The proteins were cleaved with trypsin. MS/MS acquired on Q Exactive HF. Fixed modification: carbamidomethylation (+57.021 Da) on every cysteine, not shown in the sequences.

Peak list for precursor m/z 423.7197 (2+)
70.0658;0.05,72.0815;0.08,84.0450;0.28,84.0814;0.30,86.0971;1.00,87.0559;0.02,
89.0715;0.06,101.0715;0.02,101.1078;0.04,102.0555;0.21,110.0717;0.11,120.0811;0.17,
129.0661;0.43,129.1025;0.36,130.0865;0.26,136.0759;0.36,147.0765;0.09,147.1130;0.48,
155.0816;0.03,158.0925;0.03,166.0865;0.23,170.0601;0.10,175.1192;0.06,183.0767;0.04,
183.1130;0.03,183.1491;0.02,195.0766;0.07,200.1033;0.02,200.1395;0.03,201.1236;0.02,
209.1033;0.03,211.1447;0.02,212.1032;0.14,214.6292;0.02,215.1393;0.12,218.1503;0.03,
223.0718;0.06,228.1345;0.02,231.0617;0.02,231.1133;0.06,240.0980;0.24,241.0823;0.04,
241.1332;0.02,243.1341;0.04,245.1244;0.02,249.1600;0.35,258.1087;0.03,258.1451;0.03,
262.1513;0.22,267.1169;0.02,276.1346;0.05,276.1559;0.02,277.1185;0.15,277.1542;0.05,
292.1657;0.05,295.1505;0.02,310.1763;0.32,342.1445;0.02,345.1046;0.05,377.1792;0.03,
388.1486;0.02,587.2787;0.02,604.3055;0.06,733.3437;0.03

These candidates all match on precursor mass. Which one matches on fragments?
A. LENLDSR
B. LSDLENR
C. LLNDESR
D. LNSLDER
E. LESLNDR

Answer: A
Series b and y, matched ions: 6 for A, 3 for B, 3 for C, 3 for D and 4 for E.

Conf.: 0.95
Matched peaks: 86.0971 -> imm L/I | 84.0450 -> imm E-H2O | 262.1513 -> y2 | 102.0555 -> imm E | 215.1393 -> a2 | 175.1192 -> y1 | 604.3055 -> y5 | 243.1341 -> b2 | 158.0925 -> y1-NH3 | 733.3437 -> y6 | 377.1792 -> y3 | 87.0559 -> imm N | 245.1244 -> y2-NH3 | 587.2787 -> y5-NH3